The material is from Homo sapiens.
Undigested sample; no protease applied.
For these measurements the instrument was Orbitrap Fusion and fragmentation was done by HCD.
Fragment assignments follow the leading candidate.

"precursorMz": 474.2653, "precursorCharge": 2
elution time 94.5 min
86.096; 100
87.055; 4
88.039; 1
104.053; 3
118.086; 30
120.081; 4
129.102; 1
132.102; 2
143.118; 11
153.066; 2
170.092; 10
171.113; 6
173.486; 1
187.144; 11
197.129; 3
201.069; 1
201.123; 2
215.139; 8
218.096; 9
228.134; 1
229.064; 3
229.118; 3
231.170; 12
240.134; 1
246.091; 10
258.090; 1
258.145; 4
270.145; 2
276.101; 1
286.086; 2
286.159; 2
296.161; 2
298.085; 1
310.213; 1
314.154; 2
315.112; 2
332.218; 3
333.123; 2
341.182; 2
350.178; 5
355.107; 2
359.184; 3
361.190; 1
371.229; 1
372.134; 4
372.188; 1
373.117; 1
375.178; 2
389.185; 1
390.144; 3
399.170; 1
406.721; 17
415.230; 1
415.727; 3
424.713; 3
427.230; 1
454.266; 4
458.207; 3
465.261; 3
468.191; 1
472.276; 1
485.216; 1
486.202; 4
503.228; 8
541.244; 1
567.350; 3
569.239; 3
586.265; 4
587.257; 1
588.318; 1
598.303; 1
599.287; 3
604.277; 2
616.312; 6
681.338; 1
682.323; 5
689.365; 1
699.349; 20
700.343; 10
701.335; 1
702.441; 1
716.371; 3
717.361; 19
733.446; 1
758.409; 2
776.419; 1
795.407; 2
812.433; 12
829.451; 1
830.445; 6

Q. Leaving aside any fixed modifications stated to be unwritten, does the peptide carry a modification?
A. No reportable modification.

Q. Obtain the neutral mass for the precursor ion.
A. It is 946.516 Da, since (m/z − 1.00728) × 2 gives that value.

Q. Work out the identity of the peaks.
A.
118.086: y1 +V
231.170: y2 +I
332.218: y3 +T
702.441: y7
246.091: b2 +NM
333.123: b3 +S
390.144: b4 +G
503.228: b5 +L
616.312: b6 +I
717.361: b7 +T
830.445: b8 +I
229.064: b2-NH3
315.112: b3-H2O
372.134: b4-H2O
373.117: b4-NH3
485.216: b5-H2O
486.202: b5-NH3
598.303: b6-H2O
599.287: b6-NH3
699.349: b7-H2O
812.433: b8-H2O
87.055: a1
218.096: a2
588.318: a6
689.365: a7
465.261: precursor-H2O(2+)
143.118: int GL-CO
171.113: int GL
187.144: int IT-CO
197.129: int IT-H2O
215.139: int IT
240.134: int SGL-H2O
258.090: int MSG-H2O
258.145: int SGL
276.101: int MSG
371.229: int SGLI
389.185: int MSGL
86.096: imm L/I
104.053: imm M

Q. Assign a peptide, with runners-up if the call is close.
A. NMSGLITIV, high

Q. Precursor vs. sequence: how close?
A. Since the calculated m/z is 474.2652, the error works out to +0.3 ppm.

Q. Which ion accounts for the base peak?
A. You are looking at imm L/I at m/z 86.096, which corresponds to the immonium ion of leucine or isoleucine.

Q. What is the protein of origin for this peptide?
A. Store-operated calcium entry-associated regulatory factor (SARAF, Q96BY9), residues 172 to 180.